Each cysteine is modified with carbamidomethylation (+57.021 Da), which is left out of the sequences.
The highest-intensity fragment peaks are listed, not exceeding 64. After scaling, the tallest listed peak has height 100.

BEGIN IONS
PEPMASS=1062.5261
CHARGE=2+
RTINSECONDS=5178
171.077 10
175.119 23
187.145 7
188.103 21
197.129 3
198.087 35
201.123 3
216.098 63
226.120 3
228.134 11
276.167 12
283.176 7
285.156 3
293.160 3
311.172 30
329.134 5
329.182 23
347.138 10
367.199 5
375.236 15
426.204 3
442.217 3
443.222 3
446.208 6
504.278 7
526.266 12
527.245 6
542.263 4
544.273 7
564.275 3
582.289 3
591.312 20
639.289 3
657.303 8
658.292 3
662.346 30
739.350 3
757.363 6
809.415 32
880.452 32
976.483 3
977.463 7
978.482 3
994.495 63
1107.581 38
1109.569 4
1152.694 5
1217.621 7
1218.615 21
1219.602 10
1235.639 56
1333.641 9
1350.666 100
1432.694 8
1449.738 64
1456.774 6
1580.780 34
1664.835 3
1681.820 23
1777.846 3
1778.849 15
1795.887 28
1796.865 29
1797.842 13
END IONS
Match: NTINTMVDQLNAFASEVTR (99%)
Mods: none | Chemical formula: C89H146N26O32S | Mass error: +2.8 ppm | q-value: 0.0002 | Observed mass: 2123.038 Da
Annotated peaks: 175.119: y1 | 188.103: a2 | 198.087: b2-H2O | 201.123: int. VT | 216.098: b2 | 228.134: int. IN | 276.167: y2 | 311.172: b3-H2O | 329.182: b3 | 347.138: int. NTM | 375.236: y3 | 443.222: b4 | 446.208: int. NTMV | 504.278: y4 | 526.266: b5-H2O | 527.245: b5-NH3 | 544.273: b5 | 591.312: y5 | 657.303: b6-H2O | 658.292: b6-NH3 | 662.346: y6 | 809.415: y7 | 880.452: y8 | 976.483: y9-H2O | 977.463: y9-NH3 | 994.495: y9 | 1107.581: y10 | 1217.621: y11-H2O | 1218.615: y11-NH3 | 1235.639: y11 | 1333.641: y12-NH3 | 1350.666: y12 | 1449.738: y13 | 1580.780: y14 | 1681.820: y15 | 1777.846: y16-H2O | 1778.849: y16-NH3

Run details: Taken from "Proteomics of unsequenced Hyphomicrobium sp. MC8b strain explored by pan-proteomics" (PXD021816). Source organism: Hyphomicrobium sp. MC8b. The sample: strain: MC8b; material: cells; medium: mineral minimal medium; time: exponential phase; genome: PRJEB40967. Digest: trypsin. Mass spectrometer used: Q Exactive HF.